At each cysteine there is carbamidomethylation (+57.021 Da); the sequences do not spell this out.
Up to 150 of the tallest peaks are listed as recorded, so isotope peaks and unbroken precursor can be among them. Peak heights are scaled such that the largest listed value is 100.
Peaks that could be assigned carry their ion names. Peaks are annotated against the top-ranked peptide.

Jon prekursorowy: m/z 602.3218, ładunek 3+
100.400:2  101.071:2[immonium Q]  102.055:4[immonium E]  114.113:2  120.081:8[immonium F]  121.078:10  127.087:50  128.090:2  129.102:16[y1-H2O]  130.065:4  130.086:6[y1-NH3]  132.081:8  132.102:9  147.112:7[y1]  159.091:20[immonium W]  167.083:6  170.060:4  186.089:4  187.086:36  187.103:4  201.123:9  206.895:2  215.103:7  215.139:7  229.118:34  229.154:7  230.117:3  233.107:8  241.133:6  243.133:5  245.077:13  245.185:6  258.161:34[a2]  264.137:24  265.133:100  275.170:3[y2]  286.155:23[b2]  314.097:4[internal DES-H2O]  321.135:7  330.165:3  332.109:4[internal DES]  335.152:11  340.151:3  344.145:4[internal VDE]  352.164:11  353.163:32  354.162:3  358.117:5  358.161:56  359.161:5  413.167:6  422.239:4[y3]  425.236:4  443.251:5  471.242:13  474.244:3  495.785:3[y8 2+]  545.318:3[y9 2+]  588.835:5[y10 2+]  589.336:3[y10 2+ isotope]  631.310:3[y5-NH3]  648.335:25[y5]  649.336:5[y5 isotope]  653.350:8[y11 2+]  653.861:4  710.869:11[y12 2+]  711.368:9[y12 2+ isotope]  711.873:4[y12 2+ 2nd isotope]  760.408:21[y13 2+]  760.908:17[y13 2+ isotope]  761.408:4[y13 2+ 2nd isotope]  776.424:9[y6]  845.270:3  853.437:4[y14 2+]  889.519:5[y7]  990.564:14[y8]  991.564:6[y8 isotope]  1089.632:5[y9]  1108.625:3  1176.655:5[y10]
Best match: VWVDESVTLKPEFQK (prob. 99%)
Modified residues: none; Molecular formula: C84H129N19O25; Error: +1.6 ppm; Bonds covered: 13 of 14; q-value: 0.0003; Order not fixed by the main ion series: P11-E12

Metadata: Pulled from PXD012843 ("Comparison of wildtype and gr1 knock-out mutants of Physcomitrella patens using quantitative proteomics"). This sample is of Physcomitrium patens origin. Sample details: material: protonema; treatment: high light; time: 1 h; mixed genotypes: wild type background (plastid roGFP2 sensor line) and gr1 knockout. Digestion enzyme: trypsin. Measured on Q Exactive (HCD).